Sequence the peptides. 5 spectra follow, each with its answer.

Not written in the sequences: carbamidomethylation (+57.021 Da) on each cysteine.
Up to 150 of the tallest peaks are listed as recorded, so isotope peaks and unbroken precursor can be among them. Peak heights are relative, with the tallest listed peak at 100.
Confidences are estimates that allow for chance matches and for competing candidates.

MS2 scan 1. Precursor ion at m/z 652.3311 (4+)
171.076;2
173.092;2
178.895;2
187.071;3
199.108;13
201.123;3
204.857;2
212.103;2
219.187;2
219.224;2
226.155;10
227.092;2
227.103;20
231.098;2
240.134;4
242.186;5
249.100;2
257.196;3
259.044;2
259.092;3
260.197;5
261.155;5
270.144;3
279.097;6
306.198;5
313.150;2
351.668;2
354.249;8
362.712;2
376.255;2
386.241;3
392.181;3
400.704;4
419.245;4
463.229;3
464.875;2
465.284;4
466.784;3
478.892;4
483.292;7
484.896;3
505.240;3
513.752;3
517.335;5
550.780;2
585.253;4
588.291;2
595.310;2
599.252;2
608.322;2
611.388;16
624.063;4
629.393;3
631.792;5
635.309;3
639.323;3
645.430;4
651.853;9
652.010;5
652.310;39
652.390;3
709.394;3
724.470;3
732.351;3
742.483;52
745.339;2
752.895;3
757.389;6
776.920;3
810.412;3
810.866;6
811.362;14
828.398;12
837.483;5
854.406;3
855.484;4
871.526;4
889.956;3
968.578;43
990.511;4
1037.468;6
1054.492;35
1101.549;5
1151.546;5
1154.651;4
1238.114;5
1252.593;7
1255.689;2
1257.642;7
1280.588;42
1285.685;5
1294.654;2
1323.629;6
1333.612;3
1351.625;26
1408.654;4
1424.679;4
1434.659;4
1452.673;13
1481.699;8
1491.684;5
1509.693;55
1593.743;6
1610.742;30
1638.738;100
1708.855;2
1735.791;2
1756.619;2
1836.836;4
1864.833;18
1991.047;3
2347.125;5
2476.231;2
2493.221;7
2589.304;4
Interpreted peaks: [(260.197, "y2 +KL"), (517.335, "y4 +KE"), (645.430, "y5 +K"), (742.483, "y6 +P"), (871.526, "y7 +E"), (968.578, "y8 +P"), (1154.651, "y10 +GE"), (1255.689, "y11 +T"), (776.920, "y14++ +PEA"), (889.956, "y16++ +PE"), (828.398, "b7"), (463.229, "b8++ +P"), (1054.492, "b9 +E"), (1151.546, "b10 +P"), (1280.588, "b11 +E"), (1351.625, "b12 +A"), (1452.673, "b13 +T"), (484.896, "b13+++"), (1509.693, "b14 +G"), (1638.738, "b15 +E"), (1735.791, "b16 +P"), (1864.833, "b17 +E"), (2347.125, "b21"), (1238.114, "b22++ +K"), (242.186, "y2-H2O"), (724.470, "y6-H2O"), (811.362, "b7-NH3"), (1037.468, "b9-NH3"), (631.792, "b11-H2O++"), (1333.612, "b12-H2O"), (1434.659, "b13-H2O"), (1491.684, "b14-H2O"), (810.866, "b15-H2O++"), (1252.593, "a11"), (1323.629, "a12"), (1424.679, "a13"), (1481.699, "a14"), (1610.742, "a15"), (1836.836, "a17"), (173.092, "internal AT"), (187.071, "internal GE"), (199.108, "internal EP-CO"), (226.155, "internal PK"), (227.103, "internal EP"), (257.196, "internal KK"), (354.249, "internal PKK"), (386.241, "internal KKE"), (483.292, "internal EPKK"), (585.253, "internal PEATGE"), (611.388, "internal PKKEK")]
Peptide call: ERAERGEPEPEATGEPEPKKEKL - almost certain
Explained intensity: 72%; Neutral mass: 2605.295 Da; Order taken from the database: E1-E7, K20-E21

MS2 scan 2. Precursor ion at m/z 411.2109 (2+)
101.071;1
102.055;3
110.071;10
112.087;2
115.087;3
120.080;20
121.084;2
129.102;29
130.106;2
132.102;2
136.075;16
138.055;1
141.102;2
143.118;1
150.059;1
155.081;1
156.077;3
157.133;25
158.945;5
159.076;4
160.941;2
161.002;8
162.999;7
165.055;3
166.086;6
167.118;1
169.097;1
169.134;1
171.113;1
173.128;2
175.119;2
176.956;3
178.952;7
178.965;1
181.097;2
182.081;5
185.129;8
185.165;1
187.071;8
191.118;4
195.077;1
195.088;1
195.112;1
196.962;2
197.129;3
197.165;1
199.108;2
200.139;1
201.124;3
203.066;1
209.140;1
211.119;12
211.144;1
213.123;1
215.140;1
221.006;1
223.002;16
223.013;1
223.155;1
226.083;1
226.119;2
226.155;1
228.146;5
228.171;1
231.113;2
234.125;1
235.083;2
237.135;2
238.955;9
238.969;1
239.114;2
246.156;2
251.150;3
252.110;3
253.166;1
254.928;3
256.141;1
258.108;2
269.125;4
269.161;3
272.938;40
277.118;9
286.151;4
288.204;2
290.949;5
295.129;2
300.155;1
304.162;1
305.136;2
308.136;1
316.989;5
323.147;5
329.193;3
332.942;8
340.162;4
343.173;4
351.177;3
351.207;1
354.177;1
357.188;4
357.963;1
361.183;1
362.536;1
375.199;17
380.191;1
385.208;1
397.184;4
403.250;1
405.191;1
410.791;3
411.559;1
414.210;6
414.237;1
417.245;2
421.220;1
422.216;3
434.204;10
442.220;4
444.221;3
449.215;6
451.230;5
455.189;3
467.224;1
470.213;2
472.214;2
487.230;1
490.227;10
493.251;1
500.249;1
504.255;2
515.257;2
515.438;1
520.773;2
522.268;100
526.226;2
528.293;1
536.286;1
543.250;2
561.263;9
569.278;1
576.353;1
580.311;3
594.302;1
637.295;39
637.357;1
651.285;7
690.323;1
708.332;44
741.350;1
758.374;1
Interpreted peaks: [(166.086, "y1 +F"), (295.129, "y2 +E"), (451.230, "y3 +R"), (522.268, "y4 +A"), (637.295, "y5 +D"), (708.332, "y6 +A"), (185.129, "b2 +IA"), (300.155, "b3 +D"), (277.118, "y2-H2O"), (434.204, "y3-NH3"), (504.255, "y4-H2O"), (690.323, "y6-H2O"), (167.118, "b2-H2O"), (157.133, "a2"), (258.108, "internal ADA"), (343.173, "internal DAR"), (357.188, "internal ARE"), (414.210, "internal ADAR"), (472.214, "internal DARE"), (102.055, "imm(E)"), (112.087, "imm(R-NH3)"), (120.080, "imm(F)"), (121.084, "imm(F) M+1")]
Peptide call: IADAREF - almost certain
Explained intensity: 41%; Neutral mass: 820.407 Da; Order taken from the database: none

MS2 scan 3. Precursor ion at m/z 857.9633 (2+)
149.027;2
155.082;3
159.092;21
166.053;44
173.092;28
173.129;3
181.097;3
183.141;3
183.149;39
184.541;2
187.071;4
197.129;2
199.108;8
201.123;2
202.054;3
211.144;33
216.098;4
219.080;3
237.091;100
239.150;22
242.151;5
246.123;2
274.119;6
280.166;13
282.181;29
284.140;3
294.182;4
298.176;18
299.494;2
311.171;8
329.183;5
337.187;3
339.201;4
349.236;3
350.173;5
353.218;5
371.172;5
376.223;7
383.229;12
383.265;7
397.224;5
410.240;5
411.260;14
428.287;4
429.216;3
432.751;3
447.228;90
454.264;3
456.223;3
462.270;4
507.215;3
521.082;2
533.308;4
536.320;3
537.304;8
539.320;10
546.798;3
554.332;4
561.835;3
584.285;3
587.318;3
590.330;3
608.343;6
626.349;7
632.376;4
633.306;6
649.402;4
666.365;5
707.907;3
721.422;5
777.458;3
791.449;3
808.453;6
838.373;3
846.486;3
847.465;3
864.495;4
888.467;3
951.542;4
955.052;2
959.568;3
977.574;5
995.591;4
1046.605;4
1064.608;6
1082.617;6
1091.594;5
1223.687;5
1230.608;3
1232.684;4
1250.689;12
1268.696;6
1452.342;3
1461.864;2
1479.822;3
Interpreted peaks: [(166.053, "y1 +M[Oxidation]"), (237.091, "y2 +A"), (350.173, "y3 +I"), (447.228, "y4 +P"), (633.306, "y5 +W"), (554.332, "b5"), (995.591, "b9"), (1082.617, "b10 +S"), (1268.696, "b11 +W"), (173.092, "y2-CH4SO"), (219.080, "y2-H2O"), (383.229, "y4-CH4SO"), (429.216, "y4-H2O"), (239.150, "b2-H2O"), (337.187, "b3-NH3"), (536.320, "b5-H2O"), (537.304, "b5-NH3"), (649.402, "b6-H2O"), (777.458, "b7-H2O"), (864.495, "b8-H2O"), (432.751, "b8-H2O++"), (977.574, "b9-H2O"), (1064.608, "b10-H2O"), (533.308, "b10-NH3++"), (1250.689, "b11-H2O"), (626.349, "b11-NH3++"), (173.129, "internal TV-CO"), (181.097, "internal PT-H2O"), (183.149, "internal PI-CO"), (199.108, "internal PT"), (201.123, "internal TV"), (211.144, "internal PI"), (216.098, "internal QS"), (242.151, "internal IQ"), (246.123, "internal SW-CO"), (274.119, "internal SW"), (280.166, "internal PTV-H2O"), (282.181, "internal PIA"), (284.140, "internal WP"), (298.176, "internal PTV"), (311.171, "internal IQS-H2O"), (329.183, "internal IQS"), (371.172, "internal SWP"), (397.224, "internal WPI"), (411.260, "internal PTVI"), (539.320, "internal PTVIQ"), (159.092, "imm(W)")]
Peptide call: QKPTVIQSISWPIAM[Oxidation] - almost certain
Explained intensity: 79%; Neutral mass: 1713.912 Da; Order taken from the database: Q1-V5, I6-I9

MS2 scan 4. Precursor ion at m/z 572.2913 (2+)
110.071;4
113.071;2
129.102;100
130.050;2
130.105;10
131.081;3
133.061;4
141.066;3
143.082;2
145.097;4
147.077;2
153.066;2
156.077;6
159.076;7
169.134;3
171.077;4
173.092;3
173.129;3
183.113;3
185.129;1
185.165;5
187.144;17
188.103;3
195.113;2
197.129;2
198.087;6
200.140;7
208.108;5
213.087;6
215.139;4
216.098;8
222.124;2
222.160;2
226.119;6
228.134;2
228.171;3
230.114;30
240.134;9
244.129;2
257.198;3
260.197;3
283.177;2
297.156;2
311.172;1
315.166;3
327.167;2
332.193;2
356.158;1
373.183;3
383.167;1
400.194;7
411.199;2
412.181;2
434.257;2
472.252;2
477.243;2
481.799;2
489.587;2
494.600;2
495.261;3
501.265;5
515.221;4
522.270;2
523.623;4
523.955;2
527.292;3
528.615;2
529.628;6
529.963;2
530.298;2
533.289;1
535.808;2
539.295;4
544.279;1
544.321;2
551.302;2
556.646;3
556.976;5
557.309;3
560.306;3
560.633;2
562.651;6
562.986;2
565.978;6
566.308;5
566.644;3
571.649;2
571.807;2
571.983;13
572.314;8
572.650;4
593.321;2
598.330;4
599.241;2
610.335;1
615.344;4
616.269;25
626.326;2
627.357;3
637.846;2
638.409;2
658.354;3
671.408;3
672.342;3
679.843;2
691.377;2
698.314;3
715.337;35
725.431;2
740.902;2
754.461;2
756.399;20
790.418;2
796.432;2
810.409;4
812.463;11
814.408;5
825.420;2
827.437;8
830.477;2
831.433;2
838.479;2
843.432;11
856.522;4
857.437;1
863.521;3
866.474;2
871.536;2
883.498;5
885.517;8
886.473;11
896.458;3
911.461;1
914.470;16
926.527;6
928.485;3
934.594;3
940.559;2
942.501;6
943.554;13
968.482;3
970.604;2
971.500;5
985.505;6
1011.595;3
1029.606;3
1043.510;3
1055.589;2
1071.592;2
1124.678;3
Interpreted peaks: [(133.061, "y1 +N"), (230.114, "y2 +P"), (827.437, "y7"), (928.485, "y8 +T"), (985.505, "y9 +G"), (159.076, "b2 +AS"), (216.098, "b3 +G"), (672.342, "b7"), (914.470, "b9 +IE"), (213.087, "y2-NH3"), (610.335, "y5-H2O"), (810.409, "y7-NH3"), (911.461, "y8-NH3"), (968.482, "y9-NH3"), (141.066, "b2-H2O"), (198.087, "b3-H2O"), (896.458, "b9-H2O"), (131.081, "a2"), (188.103, "a3"), (886.473, "a9")]
Peptide call: ASGTQARIEPN - almost certain
Explained intensity: 17%; Neutral mass: 1142.568 Da; Order taken from the database: A1-S2, Q5-R7, I8-E9

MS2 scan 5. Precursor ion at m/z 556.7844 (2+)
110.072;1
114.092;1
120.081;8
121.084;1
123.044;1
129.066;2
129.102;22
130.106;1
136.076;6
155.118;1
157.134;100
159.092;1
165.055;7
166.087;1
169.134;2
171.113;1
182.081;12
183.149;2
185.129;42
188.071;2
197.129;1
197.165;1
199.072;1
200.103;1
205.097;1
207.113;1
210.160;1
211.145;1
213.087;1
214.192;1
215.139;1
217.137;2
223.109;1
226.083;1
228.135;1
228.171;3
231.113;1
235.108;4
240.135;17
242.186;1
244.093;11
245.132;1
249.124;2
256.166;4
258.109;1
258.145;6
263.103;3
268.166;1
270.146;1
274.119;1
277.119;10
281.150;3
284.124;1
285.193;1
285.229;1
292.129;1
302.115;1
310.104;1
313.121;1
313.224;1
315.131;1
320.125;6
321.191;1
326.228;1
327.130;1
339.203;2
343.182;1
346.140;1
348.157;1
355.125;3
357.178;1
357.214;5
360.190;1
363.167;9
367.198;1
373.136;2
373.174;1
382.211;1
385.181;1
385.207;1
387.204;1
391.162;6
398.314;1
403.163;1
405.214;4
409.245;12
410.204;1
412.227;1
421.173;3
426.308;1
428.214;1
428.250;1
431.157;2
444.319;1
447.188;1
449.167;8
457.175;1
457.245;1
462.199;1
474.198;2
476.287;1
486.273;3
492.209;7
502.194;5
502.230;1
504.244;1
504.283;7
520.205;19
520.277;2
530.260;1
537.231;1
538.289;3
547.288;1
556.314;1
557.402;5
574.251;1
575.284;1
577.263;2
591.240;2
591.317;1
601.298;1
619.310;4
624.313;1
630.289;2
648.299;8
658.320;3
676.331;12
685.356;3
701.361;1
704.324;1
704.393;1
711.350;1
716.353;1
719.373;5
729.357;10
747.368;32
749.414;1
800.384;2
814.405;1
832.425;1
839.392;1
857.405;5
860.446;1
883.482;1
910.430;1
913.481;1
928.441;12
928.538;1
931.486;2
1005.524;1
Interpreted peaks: [(182.081, "y1 +Y"), (281.150, "y2 +V"), (409.245, "y3 +K"), (538.289, "y4 +E"), (685.356, "y5 +F"), (343.182, "y5++"), (800.384, "y6 +D"), (857.405, "y7 +G"), (928.441, "y8 +A"), (185.129, "b2 +AI"), (256.166, "b3 +A"), (428.214, "b5 +GD"), (575.284, "b6 +F"), (704.324, "b7 +E"), (832.425, "b8 +K"), (931.486, "b9 +V"), (520.277, "y4-H2O"), (839.392, "y7-H2O"), (910.430, "y8-H2O"), (410.204, "b5-H2O"), (814.405, "b8-H2O"), (913.481, "b9-H2O"), (457.245, "b9-H2O++"), (157.134, "a2"), (228.171, "a3"), (547.288, "a6"), (676.331, "a7"), (129.066, "internal AG"), (235.108, "internal DF-CO"), (240.135, "internal EK-H2O"), (244.093, "internal AGD"), (249.124, "internal FE-CO"), (258.145, "internal EK"), (263.103, "internal DF"), (277.119, "internal FE"), (320.125, "internal GDF"), (339.203, "internal EKV-H2O"), (357.178, "internal IAGD"), (357.214, "internal EKV"), (387.204, "internal FEK-H2O"), (391.162, "internal AGDF"), (405.214, "internal FEK"), (449.167, "internal GDFE"), (504.283, "internal FEKV"), (120.081, "imm(F)"), (136.076, "imm(Y)"), (121.084, "imm(F) M+1")]
Peptide call: AIAGDFEKVY - almost certain
Explained intensity: 60%; Neutral mass: 1111.554 Da; Order taken from the database: A1-I2

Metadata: The biological material was derived from Caenorhabditis elegans. Enzyme: chymotrypsin.